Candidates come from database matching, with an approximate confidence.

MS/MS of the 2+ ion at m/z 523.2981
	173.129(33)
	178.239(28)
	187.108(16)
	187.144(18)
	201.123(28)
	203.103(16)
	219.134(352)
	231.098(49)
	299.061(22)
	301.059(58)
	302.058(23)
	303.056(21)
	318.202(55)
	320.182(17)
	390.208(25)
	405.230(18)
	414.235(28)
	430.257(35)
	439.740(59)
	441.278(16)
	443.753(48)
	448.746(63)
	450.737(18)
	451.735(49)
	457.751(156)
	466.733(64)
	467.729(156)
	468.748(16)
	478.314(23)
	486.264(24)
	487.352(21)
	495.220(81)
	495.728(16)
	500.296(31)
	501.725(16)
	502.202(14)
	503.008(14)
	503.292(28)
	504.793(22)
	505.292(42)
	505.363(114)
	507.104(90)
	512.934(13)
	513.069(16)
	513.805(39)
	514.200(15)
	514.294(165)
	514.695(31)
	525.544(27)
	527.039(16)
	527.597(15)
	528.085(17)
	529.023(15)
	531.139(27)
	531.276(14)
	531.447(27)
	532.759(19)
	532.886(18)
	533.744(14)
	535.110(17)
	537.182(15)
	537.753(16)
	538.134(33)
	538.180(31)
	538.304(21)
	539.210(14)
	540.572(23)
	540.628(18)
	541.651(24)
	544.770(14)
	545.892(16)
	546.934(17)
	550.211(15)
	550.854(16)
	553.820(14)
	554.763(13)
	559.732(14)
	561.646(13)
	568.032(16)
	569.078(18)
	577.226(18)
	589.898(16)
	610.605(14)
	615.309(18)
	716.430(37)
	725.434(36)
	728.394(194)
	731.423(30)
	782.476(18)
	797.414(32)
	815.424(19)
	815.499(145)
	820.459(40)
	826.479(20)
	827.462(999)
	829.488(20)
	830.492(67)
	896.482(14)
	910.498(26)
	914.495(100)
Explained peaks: 827.462 b7 | 219.134 y2 | 728.394 b6 | 514.294 p-18^2 | 457.751 b8^2 | 815.499 y7 | 914.495 b8 | 448.746 b8-18^2 | 318.202 y3 | 231.098 b2 | 716.430 y6 | 414.235 b7^2 | 201.123 y2-18 | 486.264 b4 | 615.309 b5 | 405.230 b7-18^2 | 203.103 a2 | 187.108 int VS | 896.482 b8-18
Suggested sequence: TEVRELVSL
How sure: confident
Modifications: none | Elemental formula: C45H80N12O16 | Theoretical neutral mass: 1044.5815 Da | Matched intensity: 52% | Bonds covered: 7 of 8 | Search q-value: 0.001 | Source protein: Cytoskeleton-associated protein 4 (CKAP4, Q07065) | Position in protein: 323-331 | Species: Homo sapiens

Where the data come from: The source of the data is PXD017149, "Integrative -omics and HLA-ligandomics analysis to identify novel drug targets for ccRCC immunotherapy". Taxonomy: Homo sapiens. Conditions of this sample: material: kidney tumor tissue; clinical group: clear cell renal cell carcinoma. Prep note: protease digestion skipped. Data were collected with CID fragmentation on LTQ Orbitrap.